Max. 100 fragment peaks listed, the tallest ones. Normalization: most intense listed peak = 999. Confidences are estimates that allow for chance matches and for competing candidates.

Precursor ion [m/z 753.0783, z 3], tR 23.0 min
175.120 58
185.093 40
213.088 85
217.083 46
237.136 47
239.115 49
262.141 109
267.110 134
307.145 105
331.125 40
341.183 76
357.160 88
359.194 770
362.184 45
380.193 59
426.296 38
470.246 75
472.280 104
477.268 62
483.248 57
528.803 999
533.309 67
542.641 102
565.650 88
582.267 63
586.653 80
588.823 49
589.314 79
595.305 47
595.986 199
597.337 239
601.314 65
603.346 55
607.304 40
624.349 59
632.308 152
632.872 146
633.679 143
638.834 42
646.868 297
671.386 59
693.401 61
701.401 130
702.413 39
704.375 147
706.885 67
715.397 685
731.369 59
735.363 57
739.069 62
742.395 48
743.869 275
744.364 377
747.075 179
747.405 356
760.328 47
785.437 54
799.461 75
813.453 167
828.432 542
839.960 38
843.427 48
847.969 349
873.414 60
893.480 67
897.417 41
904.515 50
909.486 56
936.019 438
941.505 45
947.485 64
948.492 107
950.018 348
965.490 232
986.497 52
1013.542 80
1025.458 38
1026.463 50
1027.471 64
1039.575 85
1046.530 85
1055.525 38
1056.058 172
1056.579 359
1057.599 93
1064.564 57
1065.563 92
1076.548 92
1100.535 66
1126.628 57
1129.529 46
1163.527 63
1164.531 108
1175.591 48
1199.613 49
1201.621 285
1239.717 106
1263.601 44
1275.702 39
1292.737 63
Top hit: LRRPIAFSDHVHPVC[Carbamidomethyl]LPDK
Estimated confidence: very strong
Calculated monoisotopic mass: 2256.1950 Da; Mass error: +8.0 ppm; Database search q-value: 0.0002; Source protein: Prothrombin (F2, F7BFJ1); Position in protein: 468-486; Taxon: Equus caballus; Measured neutral mass: 2256.213 Da; Order taken from the database: L1-R3, P4-D9, P13-V14
Fragment ions: int PD-CO (185.093); int PD (213.088); int HV (237.136); y2 (262.141); y3-H2O (341.183); int PVC[Carbamidomethyl] (357.160); y3 (359.194); b3 (426.296); int PVC[Carbamidomethyl]L (470.246); y4 (472.280); y8^2 (483.248); b9^2 (528.803); b10-NH3^2 (588.823); b10^2 (597.337); y10^2 (601.314); y5 (632.308); b11^2 (646.868); b12-NH3^2 (706.885); b12^2 (715.397); precursor-H2O^3 (747.075); precursor-NH3^3 (747.405); b14^2 (813.453); y7 (828.432); b15^2 (893.480); b16-NH3^2 (941.505); y8-H2O (947.485); b16^2 (950.018); y8 (965.490); b9-NH3 (1039.575); b18^2 (1056.058); y9 (1064.564); y10 (1201.621); b11-NH3 (1275.702); b11 (1292.737)

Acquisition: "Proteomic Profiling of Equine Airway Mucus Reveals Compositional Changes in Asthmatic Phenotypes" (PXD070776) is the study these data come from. The biological source of the sample is Equus caballus. Sample conditions: material: airway mucus from bronchoalveolar lavage fluid; extract: Alcian Blue precipitated mucus pellet, FASP tryptic digest. The protein sample was treated with trypsin for digestion. Spectra were acquired by HCD fragmentation; the instrument was Q Exactive HF.